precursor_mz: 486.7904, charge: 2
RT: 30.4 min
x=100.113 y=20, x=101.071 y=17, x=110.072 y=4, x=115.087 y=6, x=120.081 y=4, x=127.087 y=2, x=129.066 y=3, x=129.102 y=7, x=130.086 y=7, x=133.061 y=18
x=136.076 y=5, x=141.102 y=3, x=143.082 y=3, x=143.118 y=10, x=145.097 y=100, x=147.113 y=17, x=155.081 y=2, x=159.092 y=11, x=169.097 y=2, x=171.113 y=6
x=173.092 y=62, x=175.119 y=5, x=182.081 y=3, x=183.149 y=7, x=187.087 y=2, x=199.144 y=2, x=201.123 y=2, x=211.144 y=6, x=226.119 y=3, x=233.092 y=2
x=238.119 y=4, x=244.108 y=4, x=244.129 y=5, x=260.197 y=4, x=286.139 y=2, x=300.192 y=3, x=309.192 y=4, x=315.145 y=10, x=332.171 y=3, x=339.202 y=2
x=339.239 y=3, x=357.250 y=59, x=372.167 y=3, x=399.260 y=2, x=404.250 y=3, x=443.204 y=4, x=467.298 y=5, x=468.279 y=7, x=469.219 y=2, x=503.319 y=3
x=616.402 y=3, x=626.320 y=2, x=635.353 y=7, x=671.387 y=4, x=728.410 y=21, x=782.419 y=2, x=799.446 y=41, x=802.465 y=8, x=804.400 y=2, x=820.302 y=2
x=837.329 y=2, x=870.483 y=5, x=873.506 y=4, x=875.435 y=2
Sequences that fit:
1. VADAIVSAVK: 0.90
PTMs: none
Molecular formula: C43H77N11O14
Precursor error: +1.1 ppm
Backbone bonds with an ion: 7 of 9
Source protein: Probable oxidoreductase EphD (ephD, P9WGS3)
Residues: 548-557
Organism: Mycobacterium tuberculosis
Peak assignments:
y1-H2O	129.102
y1-NH3	130.086
a2	143.118
y1	147.113
b2	171.113
b3	286.139
y3-NH3	300.192
y4	404.250
y5	503.319
y6	616.402
y8	802.465
y9	873.506
Probably co-isolated: TAAGWQPLK/2 at m/z 486.27, with b2 173.092, b3 244.129, y2 260.197, y3 357.250, y5 671.387, y6 728.410, y7 799.446, y8 870.483

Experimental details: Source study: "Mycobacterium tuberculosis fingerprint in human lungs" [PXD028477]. Species listed for the study: Homo sapiens and Mycobacterium tuberculosis H37Rv. EBC lyophilised; 35 µg protein in 5% SDS, TCEP/chloroacetamide, S-Trap trypsin digestion; nanoLC C18 50 cm, 60 min gradient, Q Exactive HF-X DDA top12 HCD; Mascot search against human and M. tuberculosis H37Rv. Sample conditions: material: exhaled breath condensate; extract: total protein, trypsin digest. For digestion, trypsin was used. The peptides were measured on Q Exactive HF-X.